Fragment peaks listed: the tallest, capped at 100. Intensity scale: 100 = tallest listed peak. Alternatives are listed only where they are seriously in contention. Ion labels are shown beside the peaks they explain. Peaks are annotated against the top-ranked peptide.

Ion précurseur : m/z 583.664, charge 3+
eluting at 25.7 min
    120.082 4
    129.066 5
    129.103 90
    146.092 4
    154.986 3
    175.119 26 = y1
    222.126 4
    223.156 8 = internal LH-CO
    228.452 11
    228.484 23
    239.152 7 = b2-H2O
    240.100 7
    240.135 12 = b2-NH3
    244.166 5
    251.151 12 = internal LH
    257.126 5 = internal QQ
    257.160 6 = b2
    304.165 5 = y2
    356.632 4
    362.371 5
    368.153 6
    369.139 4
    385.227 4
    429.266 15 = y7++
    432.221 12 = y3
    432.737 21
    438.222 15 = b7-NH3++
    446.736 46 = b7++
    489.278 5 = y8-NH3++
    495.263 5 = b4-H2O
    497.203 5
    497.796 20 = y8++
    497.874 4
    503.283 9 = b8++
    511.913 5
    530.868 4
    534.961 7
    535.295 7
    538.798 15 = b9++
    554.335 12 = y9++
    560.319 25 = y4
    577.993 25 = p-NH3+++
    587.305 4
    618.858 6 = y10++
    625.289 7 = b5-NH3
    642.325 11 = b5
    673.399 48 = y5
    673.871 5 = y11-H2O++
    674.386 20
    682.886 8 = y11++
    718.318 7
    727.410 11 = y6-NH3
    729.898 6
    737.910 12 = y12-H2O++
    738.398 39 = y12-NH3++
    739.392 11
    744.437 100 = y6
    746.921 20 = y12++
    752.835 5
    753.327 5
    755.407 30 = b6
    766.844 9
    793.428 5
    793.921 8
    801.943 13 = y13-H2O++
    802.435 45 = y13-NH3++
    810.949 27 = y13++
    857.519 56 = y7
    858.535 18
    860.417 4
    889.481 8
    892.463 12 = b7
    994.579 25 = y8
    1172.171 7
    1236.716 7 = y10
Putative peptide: KQQQELHLALKQER - 0.99
Formula: C75H129N25O23 | Calculated mass: 1747.9693 Da | Intensity explained: 69% | Protein match: Ribosomal RNA processing protein 36 homolog (RRP36, Q96EU6) | Protein positions: 186-199 | Neutral mass: 1747.970 Da

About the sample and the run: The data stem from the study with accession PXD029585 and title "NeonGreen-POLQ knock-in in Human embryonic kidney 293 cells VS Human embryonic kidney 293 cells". Sample organism: Homo sapiens. Sample details: strain: HEK-293T; material: nuclear extract; extract: mNeonGreen-Trap immunoprecipitation. The protease here was trypsin. Instrument = Orbitrap Exploris 480; fragmentation = HCD.